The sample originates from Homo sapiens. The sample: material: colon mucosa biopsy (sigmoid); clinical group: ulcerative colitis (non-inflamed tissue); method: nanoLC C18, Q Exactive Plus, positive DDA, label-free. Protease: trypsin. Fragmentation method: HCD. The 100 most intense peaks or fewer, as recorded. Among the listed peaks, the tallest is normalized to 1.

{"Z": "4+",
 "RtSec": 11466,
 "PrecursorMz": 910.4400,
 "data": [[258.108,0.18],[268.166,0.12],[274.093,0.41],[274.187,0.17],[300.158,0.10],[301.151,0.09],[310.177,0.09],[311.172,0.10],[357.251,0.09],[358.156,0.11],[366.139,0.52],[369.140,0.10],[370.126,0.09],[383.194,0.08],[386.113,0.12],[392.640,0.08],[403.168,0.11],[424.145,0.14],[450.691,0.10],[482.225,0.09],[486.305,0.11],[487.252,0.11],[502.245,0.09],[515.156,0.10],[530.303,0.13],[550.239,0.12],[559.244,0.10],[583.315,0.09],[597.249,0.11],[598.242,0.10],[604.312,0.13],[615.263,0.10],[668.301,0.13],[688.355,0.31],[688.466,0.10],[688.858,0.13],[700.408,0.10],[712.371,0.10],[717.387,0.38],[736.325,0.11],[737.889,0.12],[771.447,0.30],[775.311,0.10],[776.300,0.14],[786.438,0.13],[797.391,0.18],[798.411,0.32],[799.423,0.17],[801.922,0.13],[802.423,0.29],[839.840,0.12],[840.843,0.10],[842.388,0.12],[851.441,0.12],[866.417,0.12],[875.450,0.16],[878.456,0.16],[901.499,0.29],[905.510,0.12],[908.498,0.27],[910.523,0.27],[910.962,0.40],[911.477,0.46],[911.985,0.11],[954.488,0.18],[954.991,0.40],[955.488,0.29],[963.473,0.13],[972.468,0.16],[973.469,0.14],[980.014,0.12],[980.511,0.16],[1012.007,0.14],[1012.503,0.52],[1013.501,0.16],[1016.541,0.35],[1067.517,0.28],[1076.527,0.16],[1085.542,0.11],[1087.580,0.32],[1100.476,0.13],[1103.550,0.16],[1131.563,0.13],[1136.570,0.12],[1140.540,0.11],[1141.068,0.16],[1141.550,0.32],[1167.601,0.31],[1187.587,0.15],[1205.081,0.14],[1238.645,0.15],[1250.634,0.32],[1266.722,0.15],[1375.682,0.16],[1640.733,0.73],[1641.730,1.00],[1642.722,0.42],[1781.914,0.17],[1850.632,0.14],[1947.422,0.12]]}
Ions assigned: [(530.303, "y5"), (700.408, "y7 +AV"), (771.447, "y8 +A"), (908.498, "y9 +H"), (1167.601, "y11 +QM"), (1238.645, "y12 +A"), (1375.682, "y13 +H"), (688.355, "y13^2+"), (737.889, "y14^2+ +V"), (801.922, "y16^2+ +GA"), (875.450, "y17^2+ +F"), (954.488, "y19^2+ +SA"), (1012.007, "y20^2+ +D"), (1140.540, "y22^2+ +EQ"), (258.108, "b2 +QE"), (615.263, "b5 +ELD"), (1067.517, "y21-NH3^2+"), (369.140, "b3-H2O"), (370.126, "b3-NH3"), (482.225, "b4-H2O"), (597.249, "b5-H2O"), (598.242, "b5-NH3"), (301.151, "int TQA"), (688.858, "y13^2+ iso1"), (802.423, "y16^2+ iso1"), (954.991, "y19^2+ iso1"), (955.488, "y19^2+ iso2"), (1012.503, "y20^2+ iso1")]
Ranked matches:
* QEELDAMTQALQEQDSAFGAVHAQMHAAVGQLGR isolated at M+1, probability 80%